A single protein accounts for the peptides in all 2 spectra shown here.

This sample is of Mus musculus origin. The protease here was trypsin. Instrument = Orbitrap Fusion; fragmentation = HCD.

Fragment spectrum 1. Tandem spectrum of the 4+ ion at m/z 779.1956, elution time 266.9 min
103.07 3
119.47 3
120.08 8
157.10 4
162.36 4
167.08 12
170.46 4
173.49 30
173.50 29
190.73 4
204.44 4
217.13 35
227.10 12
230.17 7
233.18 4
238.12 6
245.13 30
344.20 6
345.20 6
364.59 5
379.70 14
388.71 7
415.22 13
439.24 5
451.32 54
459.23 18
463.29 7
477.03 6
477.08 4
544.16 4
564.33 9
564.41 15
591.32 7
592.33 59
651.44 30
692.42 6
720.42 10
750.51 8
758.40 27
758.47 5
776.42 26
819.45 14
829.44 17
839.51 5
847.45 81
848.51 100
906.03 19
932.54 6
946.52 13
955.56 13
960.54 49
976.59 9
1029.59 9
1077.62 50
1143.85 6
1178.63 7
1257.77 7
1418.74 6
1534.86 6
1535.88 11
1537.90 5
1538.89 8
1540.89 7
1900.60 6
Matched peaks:
y1: 451.32
y2: 564.41
y3: 651.44
y4: 750.51
y9: 1257.77
y13^2+: 848.51
y14^2+: 906.03
y15^2+: 955.56
y17^2+: 1077.62
b2: 463.29
b3: 592.33
b5: 776.42
b6: 847.45
b7: 960.54
b11: 1418.74
y13-H2O^2+: 839.51
b5-H2O: 758.40
b6-H2O: 829.44
a3: 564.33
a6: 819.45
a7: 932.54
int PF-CO: 217.13
int EP: 227.10
int PF: 245.13
int PFV: 344.20
int PNAR: 439.24
int PFVD: 459.23
imm(F): 120.08
Peptide: [TMTpro]-GTEPSALPFVDPNARPLAPEVSIK[TMTpro]
Est. probability: 99%

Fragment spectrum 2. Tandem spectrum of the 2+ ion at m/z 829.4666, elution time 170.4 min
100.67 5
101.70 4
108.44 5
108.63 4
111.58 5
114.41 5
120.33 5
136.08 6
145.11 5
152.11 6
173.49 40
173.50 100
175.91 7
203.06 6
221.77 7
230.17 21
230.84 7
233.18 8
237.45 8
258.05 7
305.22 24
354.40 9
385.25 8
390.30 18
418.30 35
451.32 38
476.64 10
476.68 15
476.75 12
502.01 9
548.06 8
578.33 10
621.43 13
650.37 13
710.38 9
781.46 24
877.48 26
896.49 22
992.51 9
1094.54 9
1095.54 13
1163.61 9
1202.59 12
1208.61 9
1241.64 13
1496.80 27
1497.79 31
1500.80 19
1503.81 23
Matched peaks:
y1: 451.32
y3: 621.43
y4: 781.46
y5: 896.49
b1: 418.30
b2: 578.33
b5: 877.48
b7: 1094.54
a1: 390.30
tag ion: 305.22
Peptide: [TMTpro]-IC[Carbamidomethyl]ALDC[Carbamidomethyl]GLK[TMTpro]
Est. probability: 99%

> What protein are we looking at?
Multifunctional protein CAD (Cad, B2RQC6).